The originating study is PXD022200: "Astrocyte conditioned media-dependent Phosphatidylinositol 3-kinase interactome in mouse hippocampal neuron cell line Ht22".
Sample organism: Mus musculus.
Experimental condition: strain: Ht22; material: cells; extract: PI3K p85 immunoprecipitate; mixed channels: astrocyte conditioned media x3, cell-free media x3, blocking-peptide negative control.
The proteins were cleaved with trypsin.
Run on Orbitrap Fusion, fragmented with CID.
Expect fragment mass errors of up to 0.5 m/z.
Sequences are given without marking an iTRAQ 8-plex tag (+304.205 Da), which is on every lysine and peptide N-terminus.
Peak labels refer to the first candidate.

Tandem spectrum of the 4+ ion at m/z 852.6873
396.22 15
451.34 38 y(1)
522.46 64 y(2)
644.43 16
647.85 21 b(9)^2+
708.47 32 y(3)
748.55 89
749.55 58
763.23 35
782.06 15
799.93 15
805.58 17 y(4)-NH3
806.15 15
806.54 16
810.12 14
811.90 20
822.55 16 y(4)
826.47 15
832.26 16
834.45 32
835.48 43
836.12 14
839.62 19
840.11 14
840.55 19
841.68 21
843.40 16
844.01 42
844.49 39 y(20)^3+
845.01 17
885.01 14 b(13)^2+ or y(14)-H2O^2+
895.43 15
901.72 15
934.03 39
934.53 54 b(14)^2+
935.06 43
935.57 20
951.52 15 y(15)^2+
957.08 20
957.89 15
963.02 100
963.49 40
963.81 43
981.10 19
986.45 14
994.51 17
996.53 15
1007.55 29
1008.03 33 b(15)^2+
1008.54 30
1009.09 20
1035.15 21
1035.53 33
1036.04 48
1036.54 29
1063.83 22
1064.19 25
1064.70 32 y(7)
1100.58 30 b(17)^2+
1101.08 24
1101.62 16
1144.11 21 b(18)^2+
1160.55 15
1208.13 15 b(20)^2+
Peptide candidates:
1. SGPFGQIFRPDN(deam)FVFGQSGAGNNWAK [0.85]
2. SGPFGQIFRPDNFVFGQ(deam)SGAGNNWAK [0.05]
Formula: C142[13C]14H227N41[15N]2O43 | Calculated mass: 3406.7308 Da | Error: -3.1 ppm | Bonds covered: 13 of 25 | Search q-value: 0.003 | Neutral mass: 3406.720 Da | Order not shown by the fragments: S1-Q6, I7-R9, P10-D11, N12-V14, G16-Q17, G21-N22